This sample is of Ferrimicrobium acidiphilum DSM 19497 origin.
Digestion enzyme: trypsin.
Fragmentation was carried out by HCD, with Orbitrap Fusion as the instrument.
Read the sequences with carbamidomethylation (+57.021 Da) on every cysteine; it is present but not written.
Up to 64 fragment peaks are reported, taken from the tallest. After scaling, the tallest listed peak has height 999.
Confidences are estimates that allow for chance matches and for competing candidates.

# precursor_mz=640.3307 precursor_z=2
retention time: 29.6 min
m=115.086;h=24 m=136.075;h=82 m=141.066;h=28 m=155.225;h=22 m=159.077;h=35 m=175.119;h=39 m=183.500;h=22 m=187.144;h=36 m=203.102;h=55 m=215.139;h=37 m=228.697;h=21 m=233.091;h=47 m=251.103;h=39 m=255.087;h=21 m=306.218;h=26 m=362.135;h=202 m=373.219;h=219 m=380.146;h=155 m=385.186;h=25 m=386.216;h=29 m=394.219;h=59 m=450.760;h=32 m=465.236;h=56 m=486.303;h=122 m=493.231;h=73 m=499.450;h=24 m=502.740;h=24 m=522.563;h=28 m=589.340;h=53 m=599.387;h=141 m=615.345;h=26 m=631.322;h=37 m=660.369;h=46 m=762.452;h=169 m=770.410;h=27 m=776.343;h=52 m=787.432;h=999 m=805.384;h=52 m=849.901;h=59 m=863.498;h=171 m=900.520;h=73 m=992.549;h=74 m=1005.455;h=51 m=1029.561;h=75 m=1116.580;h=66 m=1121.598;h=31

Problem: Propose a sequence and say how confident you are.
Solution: GTEETYLLPTR
Estimated probability: 99%
Runners-up: none in contention

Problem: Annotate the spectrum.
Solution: Imm-Y 136.075, b2-H2O 141.066, b2 159.077, y1 175.119, y3 373.219, y4 486.303, y5 599.387, prec-H2O(2+) 631.322, y6 762.452, b7-H2O 776.343, y7 863.498, y8 992.549

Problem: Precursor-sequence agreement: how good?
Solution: Compared with the calculated m/z (640.3301), the error amounts to +1.0 ppm.